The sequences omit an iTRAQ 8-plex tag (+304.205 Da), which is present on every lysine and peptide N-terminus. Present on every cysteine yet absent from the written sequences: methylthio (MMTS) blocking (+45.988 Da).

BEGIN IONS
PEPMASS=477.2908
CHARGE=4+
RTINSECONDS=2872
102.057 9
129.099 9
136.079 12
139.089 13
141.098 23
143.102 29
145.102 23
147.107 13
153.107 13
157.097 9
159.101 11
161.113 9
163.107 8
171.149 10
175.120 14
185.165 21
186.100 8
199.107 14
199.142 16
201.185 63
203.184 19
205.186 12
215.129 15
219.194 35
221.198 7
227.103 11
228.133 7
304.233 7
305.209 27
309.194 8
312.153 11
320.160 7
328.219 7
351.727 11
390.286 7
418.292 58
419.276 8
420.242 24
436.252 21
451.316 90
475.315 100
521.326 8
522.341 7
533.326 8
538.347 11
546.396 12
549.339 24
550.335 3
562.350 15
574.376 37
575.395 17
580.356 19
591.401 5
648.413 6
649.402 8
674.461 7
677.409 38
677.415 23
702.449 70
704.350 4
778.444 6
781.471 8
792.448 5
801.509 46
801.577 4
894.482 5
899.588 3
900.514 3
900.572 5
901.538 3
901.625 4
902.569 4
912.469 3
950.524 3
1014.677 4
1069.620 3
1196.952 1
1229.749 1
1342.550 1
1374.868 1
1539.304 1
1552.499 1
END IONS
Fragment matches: 451.316 = y1+ +K; 580.356 = y2+ +E; 677.415 = y3+ +P; 792.448 = y4+ +D; 418.292 = b1+ +L; 475.315 = b2+ +G; 574.376 = b3+ +V; 702.449 = b4+ +Q; 801.509 = b5+ +V; 900.572 = b6+ +V; 1229.749 = b9+ +ITD; 562.350 = y2-H2O+; 546.396 = a3+; 305.209 = whole tag
Candidates:
- LGVQVVITDPEK | 0.99
Precursor error: -2.9 ppm
Matched intensity: 41%
Protein match: T-complex protein 1 subunit alpha (TCP1, P17987)
Residues: 248-259
Organism: Homo sapiens
Precursor neutral mass: 1905.134 Da
Order not shown by the fragments: I7-T8

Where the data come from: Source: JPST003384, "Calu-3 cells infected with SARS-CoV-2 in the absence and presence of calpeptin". Organism(s): Homo sapiens. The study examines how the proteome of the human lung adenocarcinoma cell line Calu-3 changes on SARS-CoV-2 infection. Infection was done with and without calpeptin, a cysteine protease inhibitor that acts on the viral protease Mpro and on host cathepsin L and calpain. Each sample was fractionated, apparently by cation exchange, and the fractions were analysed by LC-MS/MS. Conditions of this sample: strain: Calu-3; material: cells. Protease: trypsin. Data acquired on TripleTOF 5600.